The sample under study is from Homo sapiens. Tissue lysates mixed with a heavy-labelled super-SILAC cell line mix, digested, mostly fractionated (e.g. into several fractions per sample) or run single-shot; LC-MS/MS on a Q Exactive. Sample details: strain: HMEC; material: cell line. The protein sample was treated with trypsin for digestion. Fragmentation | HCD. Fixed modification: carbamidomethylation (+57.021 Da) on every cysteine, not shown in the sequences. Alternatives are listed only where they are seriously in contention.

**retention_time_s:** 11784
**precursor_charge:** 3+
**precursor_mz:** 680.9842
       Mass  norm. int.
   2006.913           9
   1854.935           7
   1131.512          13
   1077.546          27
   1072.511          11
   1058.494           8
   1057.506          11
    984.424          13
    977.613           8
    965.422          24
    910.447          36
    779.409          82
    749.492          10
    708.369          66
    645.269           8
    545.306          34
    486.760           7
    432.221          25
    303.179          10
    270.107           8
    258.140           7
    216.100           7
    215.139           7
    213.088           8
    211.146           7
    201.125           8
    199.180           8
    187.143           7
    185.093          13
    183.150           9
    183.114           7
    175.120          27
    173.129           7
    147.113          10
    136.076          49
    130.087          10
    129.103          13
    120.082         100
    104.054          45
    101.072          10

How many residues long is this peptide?
18 residues in total.

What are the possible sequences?
  GPDPDSLSSQFMAYIEQR 0.99

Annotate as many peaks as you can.
101.072 (Imm-Q); 104.054 (Imm-M); 120.082 (Imm-F); 136.076 (Imm-Y); 173.129 (int. SL-CO); 175.120 (y1); 183.114 (int. SL-H2O); 185.093 (int. PD-CO); 201.125 (int. SL); 213.088 (int. PD); 216.100 (int. SQ); 270.107 (b3); 303.179 (y2); 432.221 (y3); 545.306 (y4); 708.369 (y5); 779.409 (y6); 910.447 (y7); 984.424 (b10); 1057.506 (y8); 1131.512 (b11)

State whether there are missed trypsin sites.
Zero missed sites.

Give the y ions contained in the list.
y1, y2, y3, y4, y5, y6, y7 and y8.

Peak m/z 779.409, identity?
m/z 779.409 = y6; the last 6 residues (AYIEQR), charge 1+.